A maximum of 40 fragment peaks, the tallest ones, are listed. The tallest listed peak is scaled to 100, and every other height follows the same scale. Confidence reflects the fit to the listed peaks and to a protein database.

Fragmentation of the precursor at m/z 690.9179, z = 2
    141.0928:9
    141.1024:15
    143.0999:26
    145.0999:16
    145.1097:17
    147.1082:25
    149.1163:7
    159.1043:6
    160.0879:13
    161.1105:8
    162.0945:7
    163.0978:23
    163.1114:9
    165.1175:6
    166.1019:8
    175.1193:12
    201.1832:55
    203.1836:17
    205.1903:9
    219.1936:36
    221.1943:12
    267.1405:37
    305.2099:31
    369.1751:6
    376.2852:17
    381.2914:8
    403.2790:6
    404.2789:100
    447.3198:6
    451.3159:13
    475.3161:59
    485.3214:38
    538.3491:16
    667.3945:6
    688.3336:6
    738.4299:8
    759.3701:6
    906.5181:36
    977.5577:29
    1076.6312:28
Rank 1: [iTRAQ8plex]-VAPAAESK[iTRAQ8plex], confident
Formula: C47[13C]14H105N15[15N]2O18 | Mass error: -1.5 ppm | Bonds covered: 6 of 7 | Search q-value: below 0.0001 | Taxon: Acanthochromis polyacanthus
Ions assigned: 404.2789 -> b1 | 475.3161 -> b2 | 906.5181 -> y6 | 305.2099 -> intact tag | 977.5577 -> y7 | 376.2852 -> a1 | 538.3491 -> y2 | 451.3159 -> y1 | 738.4299 -> y4 | 447.3198 -> a2 | 369.1751 -> int. PAAE | 667.3945 -> y3

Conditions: Origin (species): Acanthochromis polyacanthus. Experimental condition: material: whole brain; time: juvenile, 5 weeks old; extract: protein, tryptic peptides, SCX fractionated; mixed channels: control and elevated CO2 (short-term, long-term, inter-generational) for sensitive and tolerant parental phenotypes. Digestion enzyme: trypsin. The mass spectrometer was Q Exactive HF.